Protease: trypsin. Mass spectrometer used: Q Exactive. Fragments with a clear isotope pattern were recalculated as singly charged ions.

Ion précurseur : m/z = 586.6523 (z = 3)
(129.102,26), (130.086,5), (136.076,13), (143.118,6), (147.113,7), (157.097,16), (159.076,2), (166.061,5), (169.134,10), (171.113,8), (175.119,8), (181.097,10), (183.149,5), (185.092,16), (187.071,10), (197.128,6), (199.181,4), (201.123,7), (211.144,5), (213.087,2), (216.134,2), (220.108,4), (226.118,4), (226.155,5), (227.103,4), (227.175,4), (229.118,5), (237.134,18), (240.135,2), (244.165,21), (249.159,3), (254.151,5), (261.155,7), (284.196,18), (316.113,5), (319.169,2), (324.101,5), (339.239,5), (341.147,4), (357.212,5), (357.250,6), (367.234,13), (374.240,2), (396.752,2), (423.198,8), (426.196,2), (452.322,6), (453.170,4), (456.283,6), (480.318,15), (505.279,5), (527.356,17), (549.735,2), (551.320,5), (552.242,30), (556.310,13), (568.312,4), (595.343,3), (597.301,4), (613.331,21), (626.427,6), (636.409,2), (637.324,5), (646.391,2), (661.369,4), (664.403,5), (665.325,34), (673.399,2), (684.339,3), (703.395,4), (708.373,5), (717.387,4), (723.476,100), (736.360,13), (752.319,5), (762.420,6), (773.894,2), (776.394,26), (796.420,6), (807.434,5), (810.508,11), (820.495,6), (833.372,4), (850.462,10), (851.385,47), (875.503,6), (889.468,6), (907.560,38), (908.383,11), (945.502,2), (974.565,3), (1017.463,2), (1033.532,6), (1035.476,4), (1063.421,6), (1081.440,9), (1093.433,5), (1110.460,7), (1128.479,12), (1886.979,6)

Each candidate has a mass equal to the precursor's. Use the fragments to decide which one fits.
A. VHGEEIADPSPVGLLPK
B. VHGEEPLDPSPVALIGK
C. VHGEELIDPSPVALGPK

Answer: A

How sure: firm
Fragment assignments: y1-H2O = 129.102; y1-NH3 = 130.086; int GL-CO = 143.118; y1 = 147.113; int VG = 157.097; int GE-CO = 159.076; int PV-CO = 169.134; int GL = 171.113; int LP-CO = 183.149; int PS = 185.092; int GE = 187.071; int PV = 197.128; int LL-CO = 199.181; int LP = 211.144; int DP = 213.087; y2-H2O = 226.155; int LL = 227.175; b2 = 237.134; y2 = 244.165; int PVG = 254.151; int GLL = 284.196; int GEE = 316.113; y3-H2O = 339.239; y3 = 357.250; int PVGL = 367.234; y8-H2O++ = 396.752; b4 = 423.198; b8++ = 426.196; y4-H2O = 452.322; int HGEE = 453.170; int PVGLL = 480.318; y5 = 527.356; int PSPVGL = 551.320; b5 = 552.242; y12-NH3++ = 595.343; y6 = 626.427; b6 = 665.325; y7 = 723.476; b7 = 736.360; y8 = 810.508; b8-H2O = 833.372; b8 = 851.385; y9 = 907.560; b10-H2O = 1017.463; b10 = 1035.476